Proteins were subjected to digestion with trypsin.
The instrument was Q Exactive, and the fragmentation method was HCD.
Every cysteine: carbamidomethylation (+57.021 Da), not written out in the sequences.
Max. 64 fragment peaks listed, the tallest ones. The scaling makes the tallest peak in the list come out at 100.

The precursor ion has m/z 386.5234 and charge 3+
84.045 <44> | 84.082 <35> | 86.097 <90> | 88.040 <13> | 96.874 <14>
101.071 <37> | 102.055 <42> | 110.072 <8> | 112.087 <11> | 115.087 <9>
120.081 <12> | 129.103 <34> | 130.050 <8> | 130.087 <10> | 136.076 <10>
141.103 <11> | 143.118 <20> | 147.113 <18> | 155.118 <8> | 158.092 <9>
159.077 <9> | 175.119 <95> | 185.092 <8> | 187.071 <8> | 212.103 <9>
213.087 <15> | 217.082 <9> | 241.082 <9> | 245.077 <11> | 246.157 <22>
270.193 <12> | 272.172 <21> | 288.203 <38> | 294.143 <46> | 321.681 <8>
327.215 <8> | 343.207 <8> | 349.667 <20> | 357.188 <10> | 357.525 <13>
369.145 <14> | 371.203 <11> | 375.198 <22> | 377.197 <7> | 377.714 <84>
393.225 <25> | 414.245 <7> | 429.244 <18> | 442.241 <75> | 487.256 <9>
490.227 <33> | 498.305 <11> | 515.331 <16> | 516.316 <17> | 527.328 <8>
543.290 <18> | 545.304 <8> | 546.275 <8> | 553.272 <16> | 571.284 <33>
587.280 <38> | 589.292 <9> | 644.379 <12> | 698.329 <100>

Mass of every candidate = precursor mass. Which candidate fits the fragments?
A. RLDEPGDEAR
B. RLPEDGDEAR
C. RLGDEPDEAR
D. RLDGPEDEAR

It is C, RLGDEPDEAR.

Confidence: high
What each peak is:
| m/z | ion |
|---|---|
| 175.119 | y1 |
| 246.157 | y2 |
| 375.198 | y3 |
| 490.227 | y4 |
| 587.280 | y5 |
| 294.143 | y5^2 |
| 270.193 | b2 |
| 327.215 | b3 |
| 442.241 | b4 |
| 571.284 | b5 |
| 158.092 | y1-NH3 |
| 357.188 | y3-H2O |
| 553.272 | b5-H2O |
| 414.245 | a4 |
| 543.290 | a5 |
| 84.045 | imm. E-H2O |
| 86.097 | imm. L/I |
| 88.040 | imm. D |
| 102.055 | imm. E |
| 112.087 | imm. R-NH3 |